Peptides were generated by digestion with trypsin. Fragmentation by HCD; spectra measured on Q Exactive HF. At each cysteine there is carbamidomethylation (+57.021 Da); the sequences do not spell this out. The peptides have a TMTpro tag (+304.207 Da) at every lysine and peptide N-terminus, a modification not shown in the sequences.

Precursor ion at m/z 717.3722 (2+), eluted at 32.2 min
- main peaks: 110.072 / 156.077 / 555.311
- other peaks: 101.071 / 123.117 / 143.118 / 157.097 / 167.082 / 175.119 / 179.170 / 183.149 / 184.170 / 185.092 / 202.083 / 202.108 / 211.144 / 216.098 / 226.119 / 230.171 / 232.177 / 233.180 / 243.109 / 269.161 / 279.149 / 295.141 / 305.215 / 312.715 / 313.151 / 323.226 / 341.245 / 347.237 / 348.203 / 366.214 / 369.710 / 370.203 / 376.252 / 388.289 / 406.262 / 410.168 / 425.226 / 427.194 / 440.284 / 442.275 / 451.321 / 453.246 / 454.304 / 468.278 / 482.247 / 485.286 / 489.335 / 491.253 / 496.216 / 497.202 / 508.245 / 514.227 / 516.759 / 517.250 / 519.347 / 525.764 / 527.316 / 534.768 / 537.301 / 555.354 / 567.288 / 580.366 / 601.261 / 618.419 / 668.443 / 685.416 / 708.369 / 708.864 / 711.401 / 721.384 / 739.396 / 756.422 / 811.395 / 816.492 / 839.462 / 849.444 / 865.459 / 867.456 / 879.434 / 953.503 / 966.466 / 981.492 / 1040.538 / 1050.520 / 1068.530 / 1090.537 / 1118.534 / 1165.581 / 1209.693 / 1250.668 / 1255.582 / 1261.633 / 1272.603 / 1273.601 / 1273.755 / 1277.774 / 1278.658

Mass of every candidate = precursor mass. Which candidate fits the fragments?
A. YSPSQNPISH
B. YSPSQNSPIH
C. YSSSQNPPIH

Option B. Ion types: b and y; matched: 12 for A, 15 for B and 10 for C.

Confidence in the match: firm
Labelled peaks: {"156.077": "y1", "269.161": "y2", "366.214": "y3", "453.246": "y4", "567.288": "y5", "879.434": "y8", "966.466": "y9", "468.278": "b1", "555.311": "b2", "739.396": "b4", "867.456": "b5", "981.492": "b6", "1068.530": "b7", "1165.581": "b8", "1278.658": "b9", "348.203": "y3-H2O", "537.301": "b2-H2O", "721.384": "b4-H2O", "849.444": "b5-H2O", "1050.520": "b7-H2O", "1261.633": "b9-NH3", "440.284": "a1", "527.316": "a2", "711.401": "a4", "839.462": "a5", "953.503": "a6", "1040.538": "a7", "1250.668": "a9", "708.369": "p-H2O++", "708.864": "p-NH3++", "157.097": "internal SP-CO", "167.082": "internal SP-H2O", "183.149": "internal PI-CO", "185.092": "internal SP", "202.083": "internal NS", "211.144": "internal PI", "216.098": "internal SQ", "243.109": "internal QN", "295.141": "internal PSQ-H2O", "313.151": "internal PSQ", "427.194": "internal PSQN", "514.227": "internal PSQNS", "101.071": "imm Q", "110.072": "imm H", "305.215": "whole tag"}